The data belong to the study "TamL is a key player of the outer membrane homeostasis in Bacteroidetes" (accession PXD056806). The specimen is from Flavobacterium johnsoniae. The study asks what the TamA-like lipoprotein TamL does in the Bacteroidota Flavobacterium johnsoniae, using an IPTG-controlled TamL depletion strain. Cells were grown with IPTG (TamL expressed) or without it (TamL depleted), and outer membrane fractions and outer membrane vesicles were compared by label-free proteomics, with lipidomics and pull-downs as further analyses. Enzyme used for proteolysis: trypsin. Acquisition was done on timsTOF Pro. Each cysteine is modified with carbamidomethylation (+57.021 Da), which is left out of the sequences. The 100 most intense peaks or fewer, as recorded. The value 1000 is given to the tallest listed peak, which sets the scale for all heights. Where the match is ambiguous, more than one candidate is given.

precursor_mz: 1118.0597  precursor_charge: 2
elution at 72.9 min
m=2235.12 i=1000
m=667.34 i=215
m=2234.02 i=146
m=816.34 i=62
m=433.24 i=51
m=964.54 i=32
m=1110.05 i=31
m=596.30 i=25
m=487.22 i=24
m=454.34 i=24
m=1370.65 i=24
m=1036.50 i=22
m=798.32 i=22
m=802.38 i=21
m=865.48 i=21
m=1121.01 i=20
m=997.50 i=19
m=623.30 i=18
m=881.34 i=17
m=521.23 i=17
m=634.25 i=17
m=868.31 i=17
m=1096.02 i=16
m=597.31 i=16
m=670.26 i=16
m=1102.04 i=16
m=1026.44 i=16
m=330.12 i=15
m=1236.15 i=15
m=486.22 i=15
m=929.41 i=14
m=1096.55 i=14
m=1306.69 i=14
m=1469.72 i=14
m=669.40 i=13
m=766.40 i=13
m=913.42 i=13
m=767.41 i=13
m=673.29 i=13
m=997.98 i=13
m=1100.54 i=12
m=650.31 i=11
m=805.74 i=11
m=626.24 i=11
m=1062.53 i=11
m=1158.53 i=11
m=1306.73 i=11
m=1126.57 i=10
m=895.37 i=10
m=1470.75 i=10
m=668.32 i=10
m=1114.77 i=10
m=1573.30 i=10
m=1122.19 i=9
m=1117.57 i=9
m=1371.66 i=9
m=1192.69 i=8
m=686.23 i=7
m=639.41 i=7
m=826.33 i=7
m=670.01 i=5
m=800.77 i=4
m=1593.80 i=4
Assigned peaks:
433.24,y4+
596.30,y5+
667.34,y6+
766.40,y7+
865.48,y8+
964.54,y9+
1306.69,y12+
997.50,y18++
486.22,b4+
816.34,b7+
929.41,b8+
1370.65,b12+
1469.72,b13+
650.31,y6-NH3+
670.26,b6-NH3+
798.32,b7-H2O+
1026.44,b9-NH3+
2235.12,p+
597.31,y5+ isotope
767.41,y7+ isotope
1371.66,b12+ isotope
Proposed peptide: LQEDSNELNDIVVVAYGTQK
Assignment confidence: very high
Formula: C96H155N25O36
Calculated mass: 2234.1067 Da
Mass error: -0.8 ppm
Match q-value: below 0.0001
Protein: SusC-like TonB-dependent receptor (Fjoh_4095, A5FCH0)
Measured neutral mass: 2234.105 Da